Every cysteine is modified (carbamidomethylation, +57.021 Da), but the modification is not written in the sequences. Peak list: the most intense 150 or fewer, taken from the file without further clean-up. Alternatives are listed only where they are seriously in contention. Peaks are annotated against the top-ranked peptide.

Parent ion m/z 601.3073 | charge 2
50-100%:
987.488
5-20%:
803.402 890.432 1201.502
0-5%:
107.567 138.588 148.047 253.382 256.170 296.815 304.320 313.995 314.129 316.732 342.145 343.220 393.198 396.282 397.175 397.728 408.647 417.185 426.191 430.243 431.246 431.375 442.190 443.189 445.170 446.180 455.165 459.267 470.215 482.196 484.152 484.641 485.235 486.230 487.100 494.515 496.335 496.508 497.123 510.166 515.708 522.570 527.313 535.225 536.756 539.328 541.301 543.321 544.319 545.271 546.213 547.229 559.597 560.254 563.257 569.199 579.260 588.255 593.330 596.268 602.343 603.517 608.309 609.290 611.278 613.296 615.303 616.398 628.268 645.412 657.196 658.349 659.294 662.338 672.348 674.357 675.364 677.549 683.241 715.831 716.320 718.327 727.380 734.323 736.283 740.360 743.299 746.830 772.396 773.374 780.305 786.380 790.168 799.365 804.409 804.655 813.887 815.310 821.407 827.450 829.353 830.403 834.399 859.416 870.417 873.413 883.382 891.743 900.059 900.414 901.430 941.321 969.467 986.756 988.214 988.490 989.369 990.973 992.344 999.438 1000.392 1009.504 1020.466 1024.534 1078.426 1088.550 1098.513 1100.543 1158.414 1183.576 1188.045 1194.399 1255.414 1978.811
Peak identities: y4 at 430.243; y5 +L at 543.321; y6 +M at 674.357; y7 +E at 803.402; y8 +S at 890.432; y9 +P at 987.488; b6 at 659.294; b7 +L at 772.396; b8 +S at 859.416; y7-NH3 at 786.380; y7-H2O²⁺ at 393.198; y8-NH3 at 873.413; y9-H2O at 969.467; y9-H2O²⁺ at 485.235; b10-H2O at 1009.504; internal PSEM at 445.170; y4 M+1 at 431.246; y6 M+1 at 675.364; y7 M+1 at 804.409; y9 M+1 at 988.490
Candidate: ITPSEMLSAPR 0.99
PTMs: none; Molecular formula: C51H88N14O17S; Calculated monoisotopic mass: 1200.6173 Da; Explained intensity: 66%; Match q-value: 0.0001; Protein: Dipeptidyl-peptidase V (PDIGIT_LOCUS14512, A0A9W4XWS1); Protein positions: 19-29; Organism: Periconia digitata; Observed mass: 1200.600 Da

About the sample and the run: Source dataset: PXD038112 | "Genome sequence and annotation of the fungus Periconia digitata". The origin of the sample is Periconia digitata. Sample conditions: strain: Y3 (CNCM I-4278); material: mycelium. Proteolysis: trypsin. The instrument in this experiment was timsTOF Pro.